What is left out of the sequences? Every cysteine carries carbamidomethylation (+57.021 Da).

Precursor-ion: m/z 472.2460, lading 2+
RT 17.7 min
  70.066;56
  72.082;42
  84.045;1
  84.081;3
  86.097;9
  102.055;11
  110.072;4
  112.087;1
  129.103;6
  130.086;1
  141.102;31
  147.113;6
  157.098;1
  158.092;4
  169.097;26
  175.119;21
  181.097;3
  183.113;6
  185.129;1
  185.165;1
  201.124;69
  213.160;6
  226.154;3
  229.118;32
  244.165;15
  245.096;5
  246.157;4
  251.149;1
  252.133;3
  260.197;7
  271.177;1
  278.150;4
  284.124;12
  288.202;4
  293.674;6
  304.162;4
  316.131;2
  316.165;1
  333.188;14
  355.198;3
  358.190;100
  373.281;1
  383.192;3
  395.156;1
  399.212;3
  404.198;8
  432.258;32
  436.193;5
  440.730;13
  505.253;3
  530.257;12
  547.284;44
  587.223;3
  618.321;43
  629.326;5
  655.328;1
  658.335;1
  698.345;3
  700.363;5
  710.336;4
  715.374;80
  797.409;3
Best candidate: VEPADVSAR - 0.99
PTMs: none | Monoisotopic mass: 942.4771 Da | Error: +0.4 ppm | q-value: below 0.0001 | Source protein: Uncharacterized protein (FRAAL0963, Q0RS36) | Location: 116-124 | Protein's organism: Frankia alni | Neutral mass: 942.477 Da
Annotation: 358.19 = y7^2 | 715.37 = y7 | 201.12 = a2 | 70.07 = imm. P | 547.28 = y5 | 618.32 = y6 | 72.08 = imm. V | 432.26 = y4 | 229.12 = b2 | 141.10 = PA-CO internal | 169.10 = PA internal | 175.12 = y1 | 333.19 = y3 | 284.12 = PAD internal | 530.26 = y5-NH3 | 102.06 = imm. E | 246.16 = y2 | 158.09 = y1-NH3 | 383.19 = PADV internal | 112.09 = imm. R-NH3 | 316.17 = y3-NH3 | 84.05 = imm. E-H2O

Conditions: The sample comes from Frankia alni ACN14a. Conditions of this sample: strain: ACN14a. Digestion of the proteins employed trypsin. The spectra were recorded on Q Exactive.